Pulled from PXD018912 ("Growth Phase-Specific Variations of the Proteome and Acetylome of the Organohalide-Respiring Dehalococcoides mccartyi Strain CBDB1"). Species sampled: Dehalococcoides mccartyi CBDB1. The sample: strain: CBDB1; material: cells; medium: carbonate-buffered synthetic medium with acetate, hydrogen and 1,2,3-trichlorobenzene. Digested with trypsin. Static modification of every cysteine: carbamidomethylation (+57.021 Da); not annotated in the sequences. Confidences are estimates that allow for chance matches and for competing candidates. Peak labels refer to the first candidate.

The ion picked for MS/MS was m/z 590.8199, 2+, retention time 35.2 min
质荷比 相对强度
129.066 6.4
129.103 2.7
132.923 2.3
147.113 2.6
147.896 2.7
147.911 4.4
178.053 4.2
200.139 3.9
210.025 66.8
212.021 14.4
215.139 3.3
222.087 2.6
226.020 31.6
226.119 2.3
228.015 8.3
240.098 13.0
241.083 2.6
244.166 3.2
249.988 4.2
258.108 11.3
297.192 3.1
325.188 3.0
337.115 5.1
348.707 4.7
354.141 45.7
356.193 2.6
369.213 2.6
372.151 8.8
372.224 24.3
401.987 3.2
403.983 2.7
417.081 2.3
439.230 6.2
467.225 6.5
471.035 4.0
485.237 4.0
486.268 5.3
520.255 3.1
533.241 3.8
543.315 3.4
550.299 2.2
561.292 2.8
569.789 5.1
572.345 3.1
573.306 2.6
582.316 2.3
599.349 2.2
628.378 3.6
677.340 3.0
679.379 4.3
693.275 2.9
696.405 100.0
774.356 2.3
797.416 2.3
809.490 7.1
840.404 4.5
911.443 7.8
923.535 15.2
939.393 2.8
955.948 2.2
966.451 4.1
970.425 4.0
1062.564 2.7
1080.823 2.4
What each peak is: y_1-H2O+ = 129.103, y_1+ = 147.113, int(PQ) = 226.119, b_2-H2O+ = 240.098, b_2-NH3+ = 241.083, b_2+ = 258.108, int(NLP) = 325.188, y_6++ = 348.707, b_3-H2O+ = 354.141, int(QNL) = 356.193, b_3+ = 372.151, y_3+ = 372.224, b_4-H2O+ = 467.225, b_4+ = 485.237, y_4+ = 486.268, int(PLNPQ) = 550.299, y_5+ = 599.349, y_6-NH3+ = 679.379, y_6+ = 696.405, y_7+ = 809.490, y_8+ = 923.535
Interpretation: EQNLPLNPQK (near certain)
Modifications: none | Chemical formula: C51H85N15O17 | Calculated mass: 1179.6248 Da | Matched intensity: 51% | Bonds covered: 7 of 9 | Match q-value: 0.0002 | Source protein: PSP1 C-terminal domain-containing protein (cbdbA510, A0A916KM02)